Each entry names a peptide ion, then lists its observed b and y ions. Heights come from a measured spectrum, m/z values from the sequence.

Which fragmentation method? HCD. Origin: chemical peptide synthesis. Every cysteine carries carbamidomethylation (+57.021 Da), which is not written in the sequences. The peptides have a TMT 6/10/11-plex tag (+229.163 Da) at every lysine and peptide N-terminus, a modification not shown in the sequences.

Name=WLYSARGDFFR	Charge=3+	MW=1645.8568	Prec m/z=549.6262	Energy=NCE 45
#ProductMz	Relative	annotation
175.119	10000	y1
322.187	900	y2
416.250	6201	b1
434.725	300	y7²⁺
469.256	5801	y3
478.241	300	y8²⁺
529.334	5498	b2
559.773	400	y9²⁺
584.283	600	y4
589.811	6499	b8²⁺
616.315	600	y10²⁺
641.304	2300	y5
692.397	1700	b3
779.429	1000	b4

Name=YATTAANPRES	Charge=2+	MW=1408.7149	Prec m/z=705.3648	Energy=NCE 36
#ProductMz	Relative	annotation
391.194	300	y3
393.234	7900	b1
464.271	4900	b2
488.246	5898	y4
565.318	3101	b3
588.322	6201	b9²⁺
602.289	1000	y5
652.843	5298	b10²⁺
666.366	2900	b4
673.326	1600	y6
737.403	5098	b5
744.363	2000	y7
808.440	6899	b6
845.411	2500	y8
922.483	10000	b7
946.459	5098	y9
1017.496	7998	y10

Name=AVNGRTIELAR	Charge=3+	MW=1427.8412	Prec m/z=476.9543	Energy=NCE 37
#ProductMz	Relative	annotation
175.119	7300	y1
246.156	800	y2
301.207	2000	b1
359.240	3201	y3
364.224	2100	b5²⁺
400.276	2500	b2
414.748	500	b6²⁺
429.761	100	y7²⁺
458.272	1300	y8²⁺
488.283	4099	y4
514.319	1600	b3
515.294	600	y9²⁺
535.811	10000	b8²⁺
564.828	1100	y10²⁺
571.340	1500	b4
592.353	3899	b9²⁺
601.367	3000	y5
627.872	2600	b10²⁺
702.414	3701	y6
1070.616	500	b8

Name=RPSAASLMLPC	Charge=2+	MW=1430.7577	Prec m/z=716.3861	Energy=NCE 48
#ProductMz	Relative	annotation
179.048	10000	y1
276.101	10000	y2
356.719	500	b5²⁺
386.271	1801	b1
400.235	4399	b6²⁺
456.777	1400	b7²⁺
641.393	400	b4
712.430	800	b5
799.462	2900	b6
912.546	2000	b7
1043.587	800	b8

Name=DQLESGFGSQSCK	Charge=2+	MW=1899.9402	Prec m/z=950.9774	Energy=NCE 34
#ProductMz	Relative	annotation
345.197	10000	b1
376.276	4700	y1
473.256	7500	b2
536.306	2900	y2
586.340	4600	b3
623.338	4199	y3
715.382	6299	b4
751.397	1300	y4
802.414	2300	b5
838.429	1500	y5
859.436	1700	b6
895.451	3201	y6
1006.504	1600	b7
1042.519	1000	y7
1063.526	800	b8
1099.540	1801	y8
1150.558	700	b9
1186.572	2700	y9
1278.616	600	b10
1315.615	1300	y10
1365.648	300	b11
1428.699	500	y11
1556.758	200	y12

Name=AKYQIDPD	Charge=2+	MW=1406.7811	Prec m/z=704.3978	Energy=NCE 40
#ProductMz	Relative	annotation
231.098	5098	y2
301.207	1300	b1
346.124	700	y3
475.297	9702	b4²⁺
531.839	1200	b5²⁺
589.353	10000	b6²⁺
658.465	1100	b2
821.529	700	b3
949.587	1400	b4
1062.671	200	b5
1177.698	600	b6

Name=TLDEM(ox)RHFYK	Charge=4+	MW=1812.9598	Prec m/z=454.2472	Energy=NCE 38
#ProductMz	Relative	annotation
270.173	100	y2²⁺
327.194	100	y5³⁺
331.218	3701	b1
343.707	200	y3²⁺
376.276	10000	y1
376.860	300	b7³⁺
412.237	500	y4²⁺
444.302	2100	b2
490.287	600	y5²⁺
496.258	2100	b6²⁺
539.339	7202	y2
559.329	4700	b3
563.805	300	y6²⁺
564.787	1600	b7²⁺
628.326	100	y7²⁺
638.321	200	b8²⁺
685.840	100	y8²⁺
686.407	1200	y3
688.371	1100	b4
823.466	200	y4

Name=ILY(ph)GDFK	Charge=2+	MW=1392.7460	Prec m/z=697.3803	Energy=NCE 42
#ProductMz	Relative	annotation
343.254	10000	b1
376.276	4800	y1
456.338	4900	b2
523.344	7700	y2
638.371	700	y3
695.393	1899	y4
699.368	1000	b3
756.389	500	b4
871.416	2200	b5
938.422	600	y5
1018.485	200	b6
1051.506	900	y6

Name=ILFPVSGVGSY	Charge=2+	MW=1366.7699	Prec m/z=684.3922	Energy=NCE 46
#ProductMz	Relative	annotation
182.081	2100	y1
269.113	500	y2
343.254	4500	b1
456.338	7100	b2
603.407	10000	b3
700.460	300	b4
799.528	500	b5
886.560	400	b6
943.581	300	b7

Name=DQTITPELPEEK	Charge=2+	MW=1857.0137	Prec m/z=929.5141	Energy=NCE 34
#ProductMz	Relative	annotation
345.197	6401	b1
376.276	5000	y1
473.256	2800	b2
505.318	2500	y2
535.800	200	y7²⁺
574.303	6001	b3
634.361	300	y3
687.387	5298	b4
731.414	10000	y4
788.435	5801	b5
844.498	2500	y5
885.488	200	b6
973.540	600	y6
1014.531	2700	b7
1070.593	6802	y7
1127.615	2300	b8
1171.641	2600	y8
1284.725	700	y9
1353.710	200	b10
1385.773	300	y10
1482.753	300	b11
1513.831	400	y11

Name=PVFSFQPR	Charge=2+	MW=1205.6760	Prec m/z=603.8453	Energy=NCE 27
#ProductMz	Relative	annotation
175.119	3416	y1
272.172	6831	y2
327.223	732	b1
400.230	975	y3
426.291	7319	b2
547.299	1708	y4
573.360	4146	b3
634.331	3416	y5
660.392	3660	b4
781.399	3901	y6
807.460	2683	b5
880.468	1951	y7
935.519	10000	b6
1032.572	975	b7

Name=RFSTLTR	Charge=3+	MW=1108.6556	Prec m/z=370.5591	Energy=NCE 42
#ProductMz	Relative	annotation
175.119	10000	y1
193.639	1700	b1²⁺
267.173	500	b2²⁺
276.167	4299	y2
310.690	500	b3²⁺
361.213	1300	b4²⁺
386.271	500	b1
389.251	3101	y3
490.298	1801	y4
577.330	1700	y5
721.419	400	b4
724.399	1100	y6

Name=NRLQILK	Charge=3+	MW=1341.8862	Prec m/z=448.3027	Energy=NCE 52
#ProductMz	Relative	annotation
250.661	5962	b2²⁺
307.203	769	b3²⁺
344.213	8462	b1
371.232	2693	b4²⁺
376.276	10000	y1
427.774	192	b5²⁺
489.360	5576	y2
500.314	1346	b2
602.444	577	y3
613.398	2886	b3
741.457	769	b4

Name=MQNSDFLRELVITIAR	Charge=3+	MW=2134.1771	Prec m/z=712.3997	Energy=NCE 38
#ProductMz	Relative	annotation
175.119	7900	y1
246.156	1100	y2
359.240	500	y3
361.211	2200	b1
460.288	1801	y4
489.269	1700	b2
535.838	300	y9²⁺
573.372	2800	y5
592.380	300	y10²⁺
603.312	1300	b3
611.316	1000	b8²⁺
665.914	8301	y11²⁺
672.440	2500	y6
675.837	1400	b9²⁺
690.344	900	b4
723.427	200	y12²⁺
732.379	3000	b10²⁺
766.943	300	y13²⁺
781.914	4800	b11²⁺
785.524	2600	y7
805.371	10000	b5
823.965	400	y14²⁺
838.456	2400	b12²⁺
887.994	800	y15²⁺
888.979	2600	b13²⁺
914.567	3601	y8
945.521	500	b14²⁺
952.440	3101	b6
981.040	1500	b15²⁺
1065.524	900	b7
1776.952	300	b13